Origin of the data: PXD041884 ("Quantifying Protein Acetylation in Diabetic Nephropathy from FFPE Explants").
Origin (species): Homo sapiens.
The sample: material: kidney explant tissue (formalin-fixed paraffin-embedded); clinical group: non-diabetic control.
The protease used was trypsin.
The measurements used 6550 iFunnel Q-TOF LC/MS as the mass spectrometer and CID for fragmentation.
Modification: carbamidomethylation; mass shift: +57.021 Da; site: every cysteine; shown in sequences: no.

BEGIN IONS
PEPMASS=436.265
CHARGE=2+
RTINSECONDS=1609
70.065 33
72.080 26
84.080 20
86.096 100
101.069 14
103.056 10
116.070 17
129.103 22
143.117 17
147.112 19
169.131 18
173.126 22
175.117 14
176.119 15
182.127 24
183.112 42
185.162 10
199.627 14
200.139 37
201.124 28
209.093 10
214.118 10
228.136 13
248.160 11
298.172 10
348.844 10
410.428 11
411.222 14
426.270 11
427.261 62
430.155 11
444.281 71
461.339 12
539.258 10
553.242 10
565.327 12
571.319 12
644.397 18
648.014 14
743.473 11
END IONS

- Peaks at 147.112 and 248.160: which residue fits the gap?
  Observed difference: 101.048. Matching residue: threonine (T). Residue mass: 101.048.

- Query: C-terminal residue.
  The residue is lysine (K).

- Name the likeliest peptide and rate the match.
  {"QVSLPVTK": 0.98}

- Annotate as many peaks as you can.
  147.112 -> y1, 248.160 -> y2, 444.281 -> y4, 644.397 -> y6, 743.473 -> y7, 228.136 -> b2, 129.103 -> y1-H2O, 426.270 -> y4-H2O, 411.222 -> b4-NH3, 101.069 -> a1, 200.139 -> a2, 427.261 -> precursor-H2O^2, 183.112 -> internal-SL-H2O, 201.124 -> internal-SL, 70.065 -> imm(P), 72.080 -> imm(V), 84.080 -> imm(K-NH3), 86.096 -> imm(L/I)

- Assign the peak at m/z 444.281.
  m/z 444.281 is assigned as y4, that is, the last 4 residues (PVTK), charge 1+.